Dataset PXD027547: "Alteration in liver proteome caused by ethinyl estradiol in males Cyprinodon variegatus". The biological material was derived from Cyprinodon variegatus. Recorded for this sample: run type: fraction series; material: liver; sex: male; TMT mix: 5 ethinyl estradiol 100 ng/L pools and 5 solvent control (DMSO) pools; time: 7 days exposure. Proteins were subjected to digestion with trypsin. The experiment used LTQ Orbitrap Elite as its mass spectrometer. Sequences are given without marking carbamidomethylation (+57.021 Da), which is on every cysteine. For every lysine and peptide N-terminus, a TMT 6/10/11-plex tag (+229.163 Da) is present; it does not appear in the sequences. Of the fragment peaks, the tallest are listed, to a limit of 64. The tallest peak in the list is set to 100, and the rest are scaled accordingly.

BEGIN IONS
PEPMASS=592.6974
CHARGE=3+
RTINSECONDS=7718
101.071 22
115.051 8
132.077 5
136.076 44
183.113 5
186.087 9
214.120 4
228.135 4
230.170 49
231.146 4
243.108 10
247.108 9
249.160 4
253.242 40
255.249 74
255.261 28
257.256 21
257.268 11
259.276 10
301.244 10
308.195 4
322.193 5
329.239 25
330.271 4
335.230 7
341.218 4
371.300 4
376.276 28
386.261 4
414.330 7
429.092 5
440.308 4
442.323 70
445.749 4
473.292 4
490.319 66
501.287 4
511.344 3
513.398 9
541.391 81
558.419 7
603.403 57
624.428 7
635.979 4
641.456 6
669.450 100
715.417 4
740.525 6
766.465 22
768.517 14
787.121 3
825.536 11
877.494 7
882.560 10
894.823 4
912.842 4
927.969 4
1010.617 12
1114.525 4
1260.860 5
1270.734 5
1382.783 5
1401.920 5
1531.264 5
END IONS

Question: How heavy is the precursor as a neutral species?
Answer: The calculation (m/z − 1.00728) × 3 returns 1775.070 Da.

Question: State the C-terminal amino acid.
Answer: That is lysine (K).

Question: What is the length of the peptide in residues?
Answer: The peptide has 12 residues.

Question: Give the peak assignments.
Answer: 101.071 (immonium Q), 115.051 (internal GG), 136.076 (immonium Y), 186.087 (internal GQ), 214.120 (internal VGG), 228.135 (internal VQ), 230.170 (tag ion), 243.108 (internal GGQ), 301.244 (a1), 329.239 (b1), 341.218 (internal LVQ), 376.276 (y1), 414.330 (a2), 442.323 (b2), 473.292 (y2-NH3), 490.319 (y2), 513.398 (a3), 541.391 (b3), 603.403 (y3), 641.456 (a4), 669.450 (b4), 740.525 (a5), 766.465 (y4), 768.517 (b5), 825.536 (b6), 877.494 (y5-NH3), 882.560 (b7), 1010.617 (b8)

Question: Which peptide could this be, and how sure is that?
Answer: VLVQVGGQYLNK - 0.99